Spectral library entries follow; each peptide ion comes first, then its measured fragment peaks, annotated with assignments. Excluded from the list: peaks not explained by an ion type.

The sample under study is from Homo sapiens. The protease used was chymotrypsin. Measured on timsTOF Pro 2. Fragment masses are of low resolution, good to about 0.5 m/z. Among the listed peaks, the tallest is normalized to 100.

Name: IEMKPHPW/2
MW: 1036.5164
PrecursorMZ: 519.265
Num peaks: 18
188.1 3 y1-NH3+
243.2 21 b2+
302.2 100 y2+
374.2 5 b3+
421.2 9 y3-H2O+
439.2 9 y3+
462.8 21 y7++
502.3 17 b4+
536.3 36 y4+
599.3 13 b5+
647.3 21 y5-NH3+
664.4 40 y5+
665.4 14 y5+ M+1
708.4 28 a6+
736.4 22 b6+
795.4 80 y6+
924.4 58 y7+
925.4 10 y7+ M+1
Confidence: almost certain, 99%